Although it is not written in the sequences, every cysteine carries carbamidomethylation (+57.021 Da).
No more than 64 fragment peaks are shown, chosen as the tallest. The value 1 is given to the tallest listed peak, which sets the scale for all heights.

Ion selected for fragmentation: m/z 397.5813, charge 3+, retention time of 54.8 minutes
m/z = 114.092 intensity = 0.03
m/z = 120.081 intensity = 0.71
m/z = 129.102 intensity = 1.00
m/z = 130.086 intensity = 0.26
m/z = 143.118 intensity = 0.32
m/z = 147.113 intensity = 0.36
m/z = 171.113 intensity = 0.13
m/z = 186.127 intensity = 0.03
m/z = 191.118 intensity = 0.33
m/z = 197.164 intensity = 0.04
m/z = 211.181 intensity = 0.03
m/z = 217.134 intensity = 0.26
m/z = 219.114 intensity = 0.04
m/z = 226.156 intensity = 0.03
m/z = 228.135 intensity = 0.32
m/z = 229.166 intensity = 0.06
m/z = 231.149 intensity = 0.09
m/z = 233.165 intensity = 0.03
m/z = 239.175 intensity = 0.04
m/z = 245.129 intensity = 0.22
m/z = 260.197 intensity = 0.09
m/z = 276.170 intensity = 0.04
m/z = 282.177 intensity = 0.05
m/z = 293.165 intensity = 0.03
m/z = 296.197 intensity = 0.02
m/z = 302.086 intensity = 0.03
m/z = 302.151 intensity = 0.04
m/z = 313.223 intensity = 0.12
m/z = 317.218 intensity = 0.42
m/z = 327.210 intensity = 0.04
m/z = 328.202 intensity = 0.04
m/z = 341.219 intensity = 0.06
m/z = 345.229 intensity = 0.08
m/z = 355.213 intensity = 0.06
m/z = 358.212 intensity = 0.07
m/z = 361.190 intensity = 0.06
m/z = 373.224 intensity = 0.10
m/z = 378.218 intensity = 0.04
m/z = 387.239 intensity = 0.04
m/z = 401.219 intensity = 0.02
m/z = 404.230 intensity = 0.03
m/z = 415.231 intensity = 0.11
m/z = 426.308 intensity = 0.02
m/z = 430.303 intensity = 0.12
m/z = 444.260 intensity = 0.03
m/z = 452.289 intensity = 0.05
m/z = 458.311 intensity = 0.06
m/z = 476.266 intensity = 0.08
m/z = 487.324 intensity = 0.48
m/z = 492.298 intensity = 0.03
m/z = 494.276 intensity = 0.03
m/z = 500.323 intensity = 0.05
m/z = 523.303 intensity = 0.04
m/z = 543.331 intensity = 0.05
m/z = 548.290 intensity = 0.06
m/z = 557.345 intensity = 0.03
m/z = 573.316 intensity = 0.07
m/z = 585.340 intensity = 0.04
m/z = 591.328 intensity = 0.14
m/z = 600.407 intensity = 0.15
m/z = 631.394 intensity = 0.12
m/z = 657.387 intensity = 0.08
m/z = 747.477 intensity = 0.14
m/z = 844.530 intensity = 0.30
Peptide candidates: {"AFKPFLGIGLK": "99%"}
Modified residues: none | Molecular formula: C60H95N13O12 | Calculated mass: 1189.7223 Da | Precursor mass error: -0.2 ppm | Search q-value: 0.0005 | From protein: Importin subunit beta-1 (Kpnb1, P70168) | Position in protein: 649-659 | Taxon: Mus musculus | Neutral mass: 1189.722 Da | Order not shown by the fragments: A1-F2
Fragment annotation:
* 120.081 = imm. F
* 129.102 = y1-H2O
* 130.086 = y1-NH3
* 143.118 = int LG-CO
* 147.113 = y1
* 171.113 = int LG
* 191.118 = a2
* 217.134 = int PF-CO
* 219.114 = b2
* 226.156 = int KP
* 228.135 = int GIG
* 245.129 = int PF
* 260.197 = y2
* 276.170 = int FK
* 317.218 = y3
* 341.219 = int LGIG
* 358.212 = int PFL
* 373.224 = int FKP
* 415.231 = int PFLG
* 430.303 = y4
* 444.260 = b4
* 487.324 = y5
* 573.316 = b5-H2O
* 585.340 = int PFLGIG
* 591.328 = b5
* 600.407 = y6
* 747.477 = y7
* 844.530 = y8

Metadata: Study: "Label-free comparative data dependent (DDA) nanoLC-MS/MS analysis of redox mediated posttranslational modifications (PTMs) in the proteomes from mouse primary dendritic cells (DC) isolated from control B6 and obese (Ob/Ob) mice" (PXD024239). Origin (species): Mus musculus. The protein sample was treated with trypsin for digestion. The data come from Q Exactive HF.